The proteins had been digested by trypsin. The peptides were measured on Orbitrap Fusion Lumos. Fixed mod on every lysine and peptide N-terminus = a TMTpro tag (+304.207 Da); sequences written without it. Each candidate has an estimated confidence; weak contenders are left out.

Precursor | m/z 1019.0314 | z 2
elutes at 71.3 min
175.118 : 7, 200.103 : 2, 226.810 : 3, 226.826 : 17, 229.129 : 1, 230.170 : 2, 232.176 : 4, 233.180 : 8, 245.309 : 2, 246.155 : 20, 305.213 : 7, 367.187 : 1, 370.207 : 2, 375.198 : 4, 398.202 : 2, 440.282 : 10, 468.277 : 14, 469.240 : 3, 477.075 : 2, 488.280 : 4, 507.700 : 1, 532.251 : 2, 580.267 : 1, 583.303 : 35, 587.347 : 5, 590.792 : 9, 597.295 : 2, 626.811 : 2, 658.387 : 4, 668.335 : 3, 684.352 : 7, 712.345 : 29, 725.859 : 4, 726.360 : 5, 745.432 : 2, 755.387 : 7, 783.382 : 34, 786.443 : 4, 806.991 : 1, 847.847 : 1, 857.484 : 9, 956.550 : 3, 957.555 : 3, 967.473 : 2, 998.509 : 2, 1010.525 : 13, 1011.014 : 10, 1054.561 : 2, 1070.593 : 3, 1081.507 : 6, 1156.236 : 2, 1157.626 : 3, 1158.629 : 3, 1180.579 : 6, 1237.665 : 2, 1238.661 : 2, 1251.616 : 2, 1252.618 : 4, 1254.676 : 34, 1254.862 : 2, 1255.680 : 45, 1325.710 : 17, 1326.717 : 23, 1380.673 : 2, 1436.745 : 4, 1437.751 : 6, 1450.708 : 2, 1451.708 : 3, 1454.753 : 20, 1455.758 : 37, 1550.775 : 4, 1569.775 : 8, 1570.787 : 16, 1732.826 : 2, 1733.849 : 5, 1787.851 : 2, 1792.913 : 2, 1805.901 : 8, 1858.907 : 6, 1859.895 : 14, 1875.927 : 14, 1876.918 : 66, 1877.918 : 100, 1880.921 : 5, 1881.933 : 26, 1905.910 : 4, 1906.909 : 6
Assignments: 175.118 y1, 246.155 y2, 375.198 y3, 488.280 y4, 587.347 y5, 658.387 y6, 786.443 y7, 857.484 y8, 956.550 y9, 1070.593 y10, 1157.626 y11, 1254.676 y12, 1325.710 y13, 1454.753 y14, 1569.775 y15, 468.277 b1, 583.303 b2, 712.345 b3, 783.382 b4, 967.473 b6, 1081.507 b7, 1180.579 b8, 1251.616 b9, 1450.708 b11, 229.129 y2-NH3, 1436.745 y14-H2O, 440.282 a1, 684.352 a3, 755.387 a4, 1010.525 prec-NH3++, 370.207 int(VAQA), 398.202 int(PSNV), 469.240 int(PSNVA), 597.295 int(PSNVAQ), 305.213 tag ion, 957.555 y9 isotope, 1158.629 y11 isotope, 1255.680 y12 isotope, 1326.717 y13 isotope, 1437.751 y14-H2O isotope, 1451.708 b11 isotope
Best hit: YDEAPSNVAQAVIEAR
Certainty: 99%
Alternative assignments: none
Modified residues: only the fixed ones; Share of listed intensity explained: 50%; Cleavages seen: 15 of 15; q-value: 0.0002; Order not shown by the fragments: none